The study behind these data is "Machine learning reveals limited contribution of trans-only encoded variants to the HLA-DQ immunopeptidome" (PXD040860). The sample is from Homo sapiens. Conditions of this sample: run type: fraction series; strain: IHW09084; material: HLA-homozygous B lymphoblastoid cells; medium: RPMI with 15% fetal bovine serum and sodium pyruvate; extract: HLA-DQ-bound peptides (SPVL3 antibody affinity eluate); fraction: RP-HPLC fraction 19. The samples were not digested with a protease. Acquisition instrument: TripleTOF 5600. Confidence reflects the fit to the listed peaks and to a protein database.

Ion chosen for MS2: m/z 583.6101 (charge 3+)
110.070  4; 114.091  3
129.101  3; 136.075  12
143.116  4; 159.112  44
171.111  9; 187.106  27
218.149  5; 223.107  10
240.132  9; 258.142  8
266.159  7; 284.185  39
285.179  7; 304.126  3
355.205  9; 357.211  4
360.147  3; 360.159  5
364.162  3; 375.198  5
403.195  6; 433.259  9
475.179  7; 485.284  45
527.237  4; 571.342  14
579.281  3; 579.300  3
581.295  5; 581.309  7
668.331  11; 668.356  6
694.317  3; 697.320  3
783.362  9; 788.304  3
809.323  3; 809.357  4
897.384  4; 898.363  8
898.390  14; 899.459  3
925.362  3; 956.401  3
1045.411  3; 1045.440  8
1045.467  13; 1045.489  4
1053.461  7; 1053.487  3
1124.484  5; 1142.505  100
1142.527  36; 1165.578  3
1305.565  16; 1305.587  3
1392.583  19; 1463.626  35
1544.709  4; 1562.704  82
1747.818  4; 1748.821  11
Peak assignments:
m/z 1142.505: y10
m/z 1562.704: y14
m/z 159.112: a2
m/z 1463.626: y13
m/z 187.106: b2
m/z 1392.583: y12
m/z 1305.565: y11
m/z 898.390: y8
m/z 1045.467: y9
m/z 136.075: imm Y
m/z 668.331: y6
m/z 355.205: y3
m/z 240.132: VAS-H2O internal
m/z 171.111: VA internal
m/z 783.362: y7
m/z 258.142: VAS internal
m/z 581.309: y5
m/z 475.179: PFDD internal
m/z 266.159: HK internal
m/z 218.149: y2
m/z 1124.484: y10-H2O
m/z 110.070: imm H
m/z 1544.709: y14-H2O
m/z 357.211: b4
m/z 143.116: VA-CO internal
m/z 364.162: PEH internal
Proposed peptide: SVVASYPFDDSPEHKA (0.99)
Calculated mass: 1747.8053 Da | Mass error: +1.8 ppm | Protein match: Carboxypeptidase D (CPD, O75976) | Protein's organism: Homo sapiens | Observed mass: 1747.808 Da | Stretches of unproven order: S1-V2, P12-E13, K15-A16